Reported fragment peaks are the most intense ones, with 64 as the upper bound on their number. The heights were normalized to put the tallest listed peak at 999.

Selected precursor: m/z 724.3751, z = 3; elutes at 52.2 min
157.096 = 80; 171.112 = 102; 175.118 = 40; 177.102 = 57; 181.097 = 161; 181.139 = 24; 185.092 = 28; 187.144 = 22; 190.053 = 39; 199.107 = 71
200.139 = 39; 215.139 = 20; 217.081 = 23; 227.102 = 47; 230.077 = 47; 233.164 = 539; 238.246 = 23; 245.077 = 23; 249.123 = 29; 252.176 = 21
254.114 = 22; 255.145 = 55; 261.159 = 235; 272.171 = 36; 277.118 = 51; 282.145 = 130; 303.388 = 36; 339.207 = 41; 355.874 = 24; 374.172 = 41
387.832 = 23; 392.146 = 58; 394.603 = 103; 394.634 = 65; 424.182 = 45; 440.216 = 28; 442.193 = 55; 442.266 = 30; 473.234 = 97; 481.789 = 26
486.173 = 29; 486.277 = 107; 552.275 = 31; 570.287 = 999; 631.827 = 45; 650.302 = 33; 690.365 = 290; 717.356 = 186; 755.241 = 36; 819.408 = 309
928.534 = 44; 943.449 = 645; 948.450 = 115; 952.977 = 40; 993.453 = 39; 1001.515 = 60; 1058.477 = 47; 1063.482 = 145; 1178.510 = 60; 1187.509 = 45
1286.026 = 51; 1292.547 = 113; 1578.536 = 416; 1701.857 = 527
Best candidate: GLPTTPINDLRGEEAATYPR
Estimated confidence: 0.90
PTMs: none; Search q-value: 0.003; Neutral mass: 2170.103 Da; Order not shown by the fragments: G1-L2, P3-T5, P6-D9, L10-R11, G12-Y18
Peaks accounted for: 171.112 [b2], 175.118 [y1], 255.145 [y2-NH3], 272.171 [y2], 631.827 [y11²⁺], 993.453 [y9], 1701.857 [y15]
Probable co-eluting peptide: LFEDPEFPPNDK (2+, m/z 724.34): 261.159 [b2], 473.234 [y4], 570.287 [y5], 717.356 [y6], 943.449 [y8], 1058.477 [y9]

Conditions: This one is from Schistosoma mansoni. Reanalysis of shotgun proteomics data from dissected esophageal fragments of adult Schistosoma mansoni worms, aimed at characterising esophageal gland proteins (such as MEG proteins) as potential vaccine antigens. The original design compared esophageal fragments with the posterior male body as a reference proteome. Sample details: material: esophageal fragment of adult worm; time: adult, 45 days after mouse infection. The digestion used trypsin. The data come from Q Exactive HF.